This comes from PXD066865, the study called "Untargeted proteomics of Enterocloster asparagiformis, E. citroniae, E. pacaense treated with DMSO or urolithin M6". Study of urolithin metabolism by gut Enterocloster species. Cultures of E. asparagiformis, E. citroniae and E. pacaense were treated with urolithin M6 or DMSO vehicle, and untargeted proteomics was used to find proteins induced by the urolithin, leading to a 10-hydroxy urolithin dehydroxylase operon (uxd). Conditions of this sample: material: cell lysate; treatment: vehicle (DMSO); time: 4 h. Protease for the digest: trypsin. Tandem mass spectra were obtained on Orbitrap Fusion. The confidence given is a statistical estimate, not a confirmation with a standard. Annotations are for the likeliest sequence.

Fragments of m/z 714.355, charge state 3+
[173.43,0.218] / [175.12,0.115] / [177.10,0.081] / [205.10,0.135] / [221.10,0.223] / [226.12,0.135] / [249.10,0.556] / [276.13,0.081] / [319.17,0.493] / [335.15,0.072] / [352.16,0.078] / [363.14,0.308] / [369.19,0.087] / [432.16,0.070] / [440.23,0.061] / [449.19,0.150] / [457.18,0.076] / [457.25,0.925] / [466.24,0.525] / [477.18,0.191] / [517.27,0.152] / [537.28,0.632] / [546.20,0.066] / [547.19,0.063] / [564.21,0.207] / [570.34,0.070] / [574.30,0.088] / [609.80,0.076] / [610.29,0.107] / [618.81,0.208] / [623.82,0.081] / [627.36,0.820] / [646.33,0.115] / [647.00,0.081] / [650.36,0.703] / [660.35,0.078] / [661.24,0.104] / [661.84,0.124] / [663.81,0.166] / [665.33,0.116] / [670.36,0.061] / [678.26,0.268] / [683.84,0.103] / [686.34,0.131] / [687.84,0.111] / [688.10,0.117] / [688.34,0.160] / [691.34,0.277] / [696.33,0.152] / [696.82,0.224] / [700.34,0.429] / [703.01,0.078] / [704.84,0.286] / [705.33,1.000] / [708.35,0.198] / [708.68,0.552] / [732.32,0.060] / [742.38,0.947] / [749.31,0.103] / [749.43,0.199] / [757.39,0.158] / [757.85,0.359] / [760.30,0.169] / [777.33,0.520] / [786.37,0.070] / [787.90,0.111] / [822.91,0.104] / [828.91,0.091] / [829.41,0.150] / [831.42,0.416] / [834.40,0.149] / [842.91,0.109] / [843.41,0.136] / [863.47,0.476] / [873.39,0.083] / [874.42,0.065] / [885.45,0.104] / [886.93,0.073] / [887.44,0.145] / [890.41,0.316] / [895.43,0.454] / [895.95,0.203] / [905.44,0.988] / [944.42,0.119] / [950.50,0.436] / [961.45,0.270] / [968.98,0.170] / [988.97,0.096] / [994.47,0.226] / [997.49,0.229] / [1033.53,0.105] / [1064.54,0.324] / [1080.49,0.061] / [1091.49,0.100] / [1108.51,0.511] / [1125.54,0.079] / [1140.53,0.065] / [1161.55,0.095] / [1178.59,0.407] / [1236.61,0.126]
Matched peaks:
y1 +R: 175.12
y4 +PQG: 457.25
y5 +L: 570.34
y6 +G: 627.36
y7 +D: 742.38
y8 +Y: 905.44
y9 +K: 1033.53
y9^2+: 517.27
y10^2+ +N: 574.30
y11^2+ +V: 623.82
y14^2+ +GRD: 787.90
y15^2+ +S: 831.42
y17^2+ +FQ: 968.98
y17^3+: 646.33
y18^2+ +G: 997.49
y18^3+: 665.33
b2 +FG: 205.10
b3 +F: 352.16
b9: 994.47
b10 +N: 1108.51
b11 +K: 1236.61
b11^2+: 618.81
b12^2+ +Y: 700.34
b13^2+ +D: 757.85
b14^2+ +G: 786.37
b15^2+ +L: 842.91
y4-NH3: 440.23
y8-H2O: 887.44
y15-NH3^2+: 822.91
y16-NH3^2+: 886.93
y18-NH3^2+: 988.97
b10-NH3: 1091.49
b11-H2O^2+: 609.80
b11-NH3^2+: 610.29
b12-H2O^2+: 691.34
b15-NH3^2+: 834.40
a2: 177.10
parent-H2O^3+: 708.35
parent-NH3^3+: 708.68
int PQ: 226.12
int FQ: 276.13
b15^2+ isotope: 843.41
Sequence: FGFQSGRDVNKYDGLPQGR
Match probability: 99%
Mods: none | Bond coverage: 14 of 18 | Organism: Enterocloster hominis | Neutral mass: 2140.043 Da | Residues the ladder does not order: G6-D8, P16-G18